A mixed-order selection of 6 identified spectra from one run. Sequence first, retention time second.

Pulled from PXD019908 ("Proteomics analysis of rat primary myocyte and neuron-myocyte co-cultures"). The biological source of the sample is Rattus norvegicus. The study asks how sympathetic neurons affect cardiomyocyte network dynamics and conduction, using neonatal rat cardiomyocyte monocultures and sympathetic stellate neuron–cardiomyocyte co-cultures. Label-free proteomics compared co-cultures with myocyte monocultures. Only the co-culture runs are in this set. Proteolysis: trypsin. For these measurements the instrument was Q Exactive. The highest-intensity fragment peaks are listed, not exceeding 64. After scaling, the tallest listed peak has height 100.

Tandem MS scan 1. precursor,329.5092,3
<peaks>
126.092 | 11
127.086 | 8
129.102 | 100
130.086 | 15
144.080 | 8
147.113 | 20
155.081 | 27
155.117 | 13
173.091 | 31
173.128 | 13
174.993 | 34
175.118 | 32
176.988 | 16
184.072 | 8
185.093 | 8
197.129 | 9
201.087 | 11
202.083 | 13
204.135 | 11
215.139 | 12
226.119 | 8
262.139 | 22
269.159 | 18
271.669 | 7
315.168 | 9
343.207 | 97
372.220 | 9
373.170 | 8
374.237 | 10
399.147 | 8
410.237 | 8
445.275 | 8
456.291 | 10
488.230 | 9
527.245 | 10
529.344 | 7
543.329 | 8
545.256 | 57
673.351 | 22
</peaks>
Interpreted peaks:
y1: 147.11
y2: 262.14
y4: 488.23
y5: 545.26
y6: 673.35
b2: 201.09
y1-H2O: 129.10
y1-NH3: 130.09
y3-H2O: 373.17
y5-H2O: 527.25
a2: 173.09
int. GPED: 399.15
Hits: {"AEIKGPEDK": 0.99}
Recorded at 29.1 min

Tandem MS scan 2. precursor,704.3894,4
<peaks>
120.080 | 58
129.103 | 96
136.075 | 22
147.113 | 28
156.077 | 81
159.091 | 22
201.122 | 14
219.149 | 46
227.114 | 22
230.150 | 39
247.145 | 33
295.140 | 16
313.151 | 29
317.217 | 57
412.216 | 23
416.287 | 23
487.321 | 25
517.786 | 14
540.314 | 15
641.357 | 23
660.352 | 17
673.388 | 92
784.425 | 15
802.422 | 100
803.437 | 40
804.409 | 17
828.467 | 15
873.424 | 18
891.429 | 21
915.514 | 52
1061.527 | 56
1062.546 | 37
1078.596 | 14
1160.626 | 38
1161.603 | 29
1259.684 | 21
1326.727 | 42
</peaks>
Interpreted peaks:
y1: 147.11
y3: 317.22
y4: 416.29
y5: 487.32
y7: 673.39
y8: 802.42
y9: 915.51
y13: 1326.73
b2: 247.15
b5: 660.35
b7: 804.41
b8: 891.43
b10: 1061.53
b11: 1160.63
b12: 1259.68
y1-H2O: 129.10
y8-H2O: 784.43
b8-H2O: 873.42
a2: 219.15
int. SL: 201.12
int. TK: 230.15
int. PSQ-H2O: 295.14
int. PSQ: 313.15
immonium F: 120.08
immonium Y: 136.08
Hits: {"VFIYHGSSLGVVTKPSQVLEGEAVGIK": 0.99}
Recorded at 87.5 min

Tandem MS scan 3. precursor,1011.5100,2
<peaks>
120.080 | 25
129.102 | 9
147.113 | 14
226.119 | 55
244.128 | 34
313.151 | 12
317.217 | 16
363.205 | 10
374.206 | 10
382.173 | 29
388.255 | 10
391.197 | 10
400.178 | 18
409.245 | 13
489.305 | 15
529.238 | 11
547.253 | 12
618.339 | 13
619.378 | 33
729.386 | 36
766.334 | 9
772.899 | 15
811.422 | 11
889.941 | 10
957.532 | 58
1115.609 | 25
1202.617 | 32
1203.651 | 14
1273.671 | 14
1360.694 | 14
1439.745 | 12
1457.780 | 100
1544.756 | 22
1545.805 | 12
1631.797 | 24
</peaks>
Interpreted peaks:
y1: 147.11
y3: 317.22
y4: 388.26
y5: 489.31
y6: 618.34
y9: 957.53
y11: 1115.61
y12: 1202.62
y13: 1273.67
y14: 1360.69
y15: 1457.78
y15++: 729.39
y16++: 772.90
y17: 1631.80
y18++: 889.94
b3: 244.13
b4: 391.20
y1-H2O: 129.10
y15-H2O: 1439.75
b3-H2O: 226.12
b6-H2O: 547.25
int. TPN: 313.15
immonium F: 120.08
Hits: {"GSVFSSPSASGTPNKETAGLK": 0.99}
Recorded at 56.4 min

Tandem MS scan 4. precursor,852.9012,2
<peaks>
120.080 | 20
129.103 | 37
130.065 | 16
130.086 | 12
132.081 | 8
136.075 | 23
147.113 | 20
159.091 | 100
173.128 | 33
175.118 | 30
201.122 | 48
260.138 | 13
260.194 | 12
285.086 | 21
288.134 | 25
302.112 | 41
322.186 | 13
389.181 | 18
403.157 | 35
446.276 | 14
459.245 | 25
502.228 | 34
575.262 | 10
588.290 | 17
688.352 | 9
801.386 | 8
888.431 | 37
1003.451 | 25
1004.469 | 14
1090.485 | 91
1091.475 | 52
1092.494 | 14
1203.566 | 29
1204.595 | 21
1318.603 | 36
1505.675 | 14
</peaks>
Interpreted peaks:
y1: 175.12
y2: 322.19
y3: 459.25
y4: 588.29
y7: 888.43
y8: 1003.45
y9: 1090.49
y10: 1203.57
y11: 1318.60
b2: 201.12
b4: 502.23
a2: 173.13
int. TW-CO: 260.14
int. TW: 288.13
int. WD: 302.11
int. TWD: 403.16
immonium F: 120.08
immonium W: 159.09
Hits: {"VTWDISDSNVEHFR": 0.99}
Recorded at 76.0 min

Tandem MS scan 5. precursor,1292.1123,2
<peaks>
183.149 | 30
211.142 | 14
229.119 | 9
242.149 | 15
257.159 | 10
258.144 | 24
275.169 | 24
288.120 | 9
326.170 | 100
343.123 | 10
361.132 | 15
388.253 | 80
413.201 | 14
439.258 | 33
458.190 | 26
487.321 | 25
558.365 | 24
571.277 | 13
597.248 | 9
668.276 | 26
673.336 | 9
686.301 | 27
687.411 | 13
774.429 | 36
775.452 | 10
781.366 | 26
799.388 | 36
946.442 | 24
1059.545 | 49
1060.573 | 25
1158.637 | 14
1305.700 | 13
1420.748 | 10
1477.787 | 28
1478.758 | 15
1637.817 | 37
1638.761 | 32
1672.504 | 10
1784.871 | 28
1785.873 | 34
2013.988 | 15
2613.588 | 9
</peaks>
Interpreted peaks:
y2: 275.17
y3: 388.25
y4: 487.32
y5: 558.37
y6: 687.41
y7: 774.43
y11: 1158.64
y12: 1305.70
y13: 1420.75
y16: 1784.87
b4: 361.13
b5: 458.19
b6: 571.28
b7: 686.30
b8: 799.39
b9: 946.44
y2-H2O: 257.16
y2-NH3: 258.14
b4-H2O: 343.12
b7-H2O: 668.28
b8-H2O: 781.37
int. ID: 229.12
int. IQ: 242.15
int. SEA: 288.12
int. PID: 326.17
int. DSPI: 413.20
int. PIDL: 439.26
y16 M+1: 1785.87
Hits: {"ASDSPIDLFC[+57.0215]GDFVGDISEAVIQK": 0.99}
Recorded at 123.6 min

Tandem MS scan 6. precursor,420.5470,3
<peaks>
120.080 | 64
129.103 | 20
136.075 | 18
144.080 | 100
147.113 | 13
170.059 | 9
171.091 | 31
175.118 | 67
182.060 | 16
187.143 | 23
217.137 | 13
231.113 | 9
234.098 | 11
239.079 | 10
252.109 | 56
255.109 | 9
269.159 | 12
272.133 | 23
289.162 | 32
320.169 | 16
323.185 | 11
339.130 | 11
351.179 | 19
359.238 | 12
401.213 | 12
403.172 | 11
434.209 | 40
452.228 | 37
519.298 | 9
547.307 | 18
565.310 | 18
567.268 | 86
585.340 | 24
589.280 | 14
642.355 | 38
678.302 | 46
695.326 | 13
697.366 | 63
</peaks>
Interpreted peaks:
y1: 175.12
y2: 289.16
y4: 567.27
y5: 695.33
b3: 252.11
b4: 351.18
b5: 452.23
b6: 565.31
y2-NH3: 272.13
y3-NH3: 403.17
y5-NH3: 678.30
b3-H2O: 234.10
b5-H2O: 434.21
b6-H2O: 547.31
a4: 323.19
immonium F: 120.08
Hits: {"GGHVTLQFMNR": 0.99}
Recorded at 63.9 min